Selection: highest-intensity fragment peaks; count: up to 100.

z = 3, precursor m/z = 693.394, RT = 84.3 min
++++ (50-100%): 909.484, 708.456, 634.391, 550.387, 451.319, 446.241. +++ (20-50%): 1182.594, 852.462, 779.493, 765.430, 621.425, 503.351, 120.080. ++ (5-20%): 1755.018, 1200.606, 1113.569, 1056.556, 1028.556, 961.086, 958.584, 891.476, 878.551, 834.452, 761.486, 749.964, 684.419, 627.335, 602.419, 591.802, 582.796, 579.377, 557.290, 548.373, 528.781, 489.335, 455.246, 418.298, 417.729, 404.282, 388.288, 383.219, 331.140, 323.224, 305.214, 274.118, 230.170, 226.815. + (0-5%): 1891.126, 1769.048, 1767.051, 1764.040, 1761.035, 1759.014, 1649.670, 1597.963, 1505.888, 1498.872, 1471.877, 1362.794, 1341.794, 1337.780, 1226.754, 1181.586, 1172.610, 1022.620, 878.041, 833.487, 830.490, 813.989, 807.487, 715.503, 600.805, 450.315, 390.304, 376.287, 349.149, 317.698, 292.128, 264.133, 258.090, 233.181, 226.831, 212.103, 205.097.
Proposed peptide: [TMTpro]-VVMMSGFGSVASAVK[TMTpro]
Certainty: almost certain, 99%
Lower-ranked matches: none in contention
Calculated mass: 2077.1561 Da; Matched intensity: 67%; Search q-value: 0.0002; Species: Bdellovibrio bacteriovorus; Measured neutral mass: 2077.160 Da
Interpreted peaks: 120.080 = imm(F) | 205.097 = internal GF | 274.118 = internal SGF-H2O | 292.128 = internal SGF | 305.214 = whole tag | 349.149 = internal SGFG | 376.287 = a1 | 404.282 = b1 | 451.319 = y1 | 503.351 = b2 | 550.387 = y2 | 621.425 = y3 | 634.391 = b3 | 708.456 = y4 | 761.486 = y5-H2O | 765.430 = b4 | 779.493 = y5 | 834.452 = b5-H2O | 852.462 = b5 | 891.476 = b6-H2O | 909.484 = b6 | 1022.620 = y8 | 1028.556 = a7 | 1056.556 = b7 | 1113.569 = b8 | 1172.610 = a9 | 1182.594 = b9-H2O | 1200.606 = b9

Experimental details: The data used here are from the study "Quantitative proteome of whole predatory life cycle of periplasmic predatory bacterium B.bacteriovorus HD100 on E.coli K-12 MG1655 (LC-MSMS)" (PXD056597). Sample species: Bdellovibrio bacteriovorus HD100. Enzyme used for proteolysis: trypsin. Note that the instrument was Orbitrap Fusion Lumos.